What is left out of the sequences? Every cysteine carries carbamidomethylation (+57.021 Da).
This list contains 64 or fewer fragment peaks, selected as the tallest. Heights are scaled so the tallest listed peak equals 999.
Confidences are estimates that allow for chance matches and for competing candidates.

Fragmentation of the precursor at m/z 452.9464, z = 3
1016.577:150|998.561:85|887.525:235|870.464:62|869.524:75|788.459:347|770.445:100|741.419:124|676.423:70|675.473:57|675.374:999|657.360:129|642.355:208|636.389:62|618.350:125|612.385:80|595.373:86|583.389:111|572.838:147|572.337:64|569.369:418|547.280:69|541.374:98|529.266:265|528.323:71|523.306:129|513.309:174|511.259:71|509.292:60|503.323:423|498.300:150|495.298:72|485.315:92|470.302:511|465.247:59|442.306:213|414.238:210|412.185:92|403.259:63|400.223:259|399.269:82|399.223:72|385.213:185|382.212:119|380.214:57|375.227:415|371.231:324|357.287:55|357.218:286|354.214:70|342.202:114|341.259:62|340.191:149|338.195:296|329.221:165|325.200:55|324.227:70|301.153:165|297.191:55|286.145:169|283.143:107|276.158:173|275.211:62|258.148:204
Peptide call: VIKEVLGDKVEK, 99%
Molecular formula: C61H109N15O19 | Calculated mass: 1355.8024 Da | Mass error: +11.0 ppm | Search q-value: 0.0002 | Neutral mass: 1355.817 Da
Marked peaks: 276.16 -> y2; 375.23 -> y3; 503.32 -> y4; 618.35 -> y5; 675.37 -> y6; 338.20 -> y6++; 788.46 -> y7; 887.53 -> y8; 1016.58 -> y9; 572.84 -> y10++; 341.26 -> b3; 470.30 -> b4; 569.37 -> b5; 258.15 -> y2-H2O; 357.22 -> y3-H2O; 485.32 -> y4-H2O; 657.36 -> y6-H2O; 770.45 -> y7-H2O; 869.52 -> y8-H2O; 998.56 -> y9-H2O; 324.23 -> b3-NH3; 442.31 -> a4; 541.37 -> a5; 286.15 -> internal LGD; 301.15 -> internal GDK; 371.23 -> internal IKE; 385.21 -> internal VLGD; 400.22 -> internal GDKV; 414.24 -> internal LGDK

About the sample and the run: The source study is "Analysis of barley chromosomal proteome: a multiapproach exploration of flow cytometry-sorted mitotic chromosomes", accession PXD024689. The biological material was derived from Hordeum vulgare. Sample details: strain: Morex. Proteins were cut into peptides with trypsin. Which instrument? maXis.